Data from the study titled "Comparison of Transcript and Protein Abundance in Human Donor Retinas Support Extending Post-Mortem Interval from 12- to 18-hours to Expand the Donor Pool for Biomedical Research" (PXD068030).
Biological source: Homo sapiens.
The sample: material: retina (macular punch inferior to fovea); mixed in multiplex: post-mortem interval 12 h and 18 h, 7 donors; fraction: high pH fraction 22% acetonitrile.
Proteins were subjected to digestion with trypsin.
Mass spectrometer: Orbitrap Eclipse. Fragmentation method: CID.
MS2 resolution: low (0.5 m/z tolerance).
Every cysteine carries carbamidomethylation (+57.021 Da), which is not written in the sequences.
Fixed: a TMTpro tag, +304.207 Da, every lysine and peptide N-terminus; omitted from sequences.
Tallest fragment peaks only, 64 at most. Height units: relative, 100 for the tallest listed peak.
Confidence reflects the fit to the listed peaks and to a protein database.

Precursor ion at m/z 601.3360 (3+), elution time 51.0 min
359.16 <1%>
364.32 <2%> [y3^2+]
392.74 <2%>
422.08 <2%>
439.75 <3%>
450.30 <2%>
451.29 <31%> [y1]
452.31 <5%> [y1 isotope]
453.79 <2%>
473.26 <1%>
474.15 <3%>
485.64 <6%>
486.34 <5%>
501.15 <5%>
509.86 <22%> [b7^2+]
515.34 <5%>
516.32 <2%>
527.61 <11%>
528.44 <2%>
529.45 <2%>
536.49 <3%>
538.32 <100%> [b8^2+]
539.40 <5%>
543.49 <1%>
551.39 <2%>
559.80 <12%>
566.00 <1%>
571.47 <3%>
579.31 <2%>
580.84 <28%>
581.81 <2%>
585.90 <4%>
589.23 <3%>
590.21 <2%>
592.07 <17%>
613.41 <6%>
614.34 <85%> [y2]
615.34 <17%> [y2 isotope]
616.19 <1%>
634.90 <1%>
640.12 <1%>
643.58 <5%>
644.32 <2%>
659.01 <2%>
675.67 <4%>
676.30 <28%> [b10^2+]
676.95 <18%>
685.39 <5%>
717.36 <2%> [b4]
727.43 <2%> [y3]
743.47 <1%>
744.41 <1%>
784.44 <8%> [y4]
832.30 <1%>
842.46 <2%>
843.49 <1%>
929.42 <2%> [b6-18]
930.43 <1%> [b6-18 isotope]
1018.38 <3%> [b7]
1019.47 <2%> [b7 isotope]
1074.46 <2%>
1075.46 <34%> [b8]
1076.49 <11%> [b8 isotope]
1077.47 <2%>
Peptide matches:
* NANIDDAGIYK 99%
PTMs: only the fixed ones | Formula: C67[13C]14H130N16[15N]4O25 | Share of listed intensity explained: 64% | Bond coverage: 5 of 10 | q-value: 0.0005 | Protein match: Neural cell adhesion molecule 1 (NCAM1, P13591) | Position in protein: 85-95 | Species: Homo sapiens | Measured neutral mass: 1800.986 Da | Specificity: one end was not made by the enzyme | Residues whose order the peaks leave open: N1-I4, D5-A7